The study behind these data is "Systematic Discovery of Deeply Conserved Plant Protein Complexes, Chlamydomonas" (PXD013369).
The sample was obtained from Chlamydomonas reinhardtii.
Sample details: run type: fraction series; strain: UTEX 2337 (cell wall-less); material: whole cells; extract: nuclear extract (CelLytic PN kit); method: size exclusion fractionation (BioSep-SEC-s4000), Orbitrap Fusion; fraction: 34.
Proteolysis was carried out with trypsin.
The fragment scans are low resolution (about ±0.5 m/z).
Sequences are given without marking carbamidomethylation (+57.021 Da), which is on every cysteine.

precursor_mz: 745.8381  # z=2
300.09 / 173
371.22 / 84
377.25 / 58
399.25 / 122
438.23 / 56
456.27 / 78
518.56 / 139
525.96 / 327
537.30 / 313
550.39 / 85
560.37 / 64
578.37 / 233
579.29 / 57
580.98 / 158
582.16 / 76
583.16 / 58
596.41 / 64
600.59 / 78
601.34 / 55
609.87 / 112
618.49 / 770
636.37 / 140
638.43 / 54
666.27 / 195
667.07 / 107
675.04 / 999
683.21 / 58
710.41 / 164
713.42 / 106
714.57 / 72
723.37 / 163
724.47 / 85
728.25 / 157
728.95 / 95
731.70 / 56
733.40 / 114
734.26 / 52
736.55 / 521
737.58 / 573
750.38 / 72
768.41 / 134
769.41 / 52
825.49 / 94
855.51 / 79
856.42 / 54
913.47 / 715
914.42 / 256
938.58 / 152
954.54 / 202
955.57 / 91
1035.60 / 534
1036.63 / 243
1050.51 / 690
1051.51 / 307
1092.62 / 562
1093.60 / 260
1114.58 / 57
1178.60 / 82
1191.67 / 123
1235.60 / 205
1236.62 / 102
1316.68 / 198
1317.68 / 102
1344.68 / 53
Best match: AAIGQHYNVCSDR
ID confidence: very high, 99%
Next best: none in contention
Monoisotopic mass: 1489.6732 Da; Share of listed intensity explained: 63%; Measured neutral mass: 1489.662 Da; Order not fixed by the main ion series: S11-D12
Annotation:
- 371.22: b7++
- 377.25: y3
- 525.96: y8++
- 537.30: y4
- 550.39: a6
- 560.37: b6-H2O
- 578.37: b6
- 579.29: b6 isotope
- 580.98: y9-H2O++
- 618.49: y10++
- 636.37: y5
- 675.04: y11++
- 710.41: y12++
- 713.42: a7
- 723.37: b7-H2O
- 724.47: b7-H2O isotope
- 733.40: y6-NH3
- 734.26: y6-NH3 isotope
- 736.55: parent-H2O++
- 750.38: y6
- 855.51: b8
- 856.42: b8 isotope
- 913.47: y7
- 914.42: y7 isotope
- 954.54: b9
- 955.57: b9 isotope
- 1050.51: y8
- 1051.51: y8 isotope
- 1114.58: b10
- 1178.60: y9
- 1235.60: y10
- 1236.62: y10 isotope
- 1316.68: b12
- 1317.68: b12 isotope